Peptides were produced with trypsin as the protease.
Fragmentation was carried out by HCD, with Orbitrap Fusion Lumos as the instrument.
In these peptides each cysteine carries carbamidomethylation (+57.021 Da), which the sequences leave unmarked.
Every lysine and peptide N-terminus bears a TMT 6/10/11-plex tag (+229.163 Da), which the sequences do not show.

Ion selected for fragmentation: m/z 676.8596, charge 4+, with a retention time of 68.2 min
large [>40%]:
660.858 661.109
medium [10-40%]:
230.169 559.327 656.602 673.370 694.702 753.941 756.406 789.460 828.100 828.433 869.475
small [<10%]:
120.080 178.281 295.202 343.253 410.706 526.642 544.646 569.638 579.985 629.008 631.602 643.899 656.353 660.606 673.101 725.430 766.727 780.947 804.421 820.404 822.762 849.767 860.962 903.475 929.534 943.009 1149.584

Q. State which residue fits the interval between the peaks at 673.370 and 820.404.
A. Delta = 147.034; match: methionine (M) with oxidation (residue mass 147.035).

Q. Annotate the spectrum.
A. 295.202 y3++, 929.534 y6, 643.899 y7++, 725.430 y8++, 753.941 y9++, 789.460 y10++, 526.642 y10+++, 869.475 y11++, 579.985 y11+++, 943.009 y12++, 629.008 y12+++, 343.253 b1, 559.327 b3, 673.370 b4, 820.404 b5, 780.947 y10-NH3++, 860.962 y11-NH3++, 756.406 b5-CH4SO, 903.475 b6-CH4SO, 660.858 precursor-CH4SO++++, 120.080 imm F, 230.169 cleaved tag, 661.109 precursor-CH4SO++++ M+1

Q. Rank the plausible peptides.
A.
1. ITDNM(ox)FCAGYKPNEGKR (almost certain, 99%)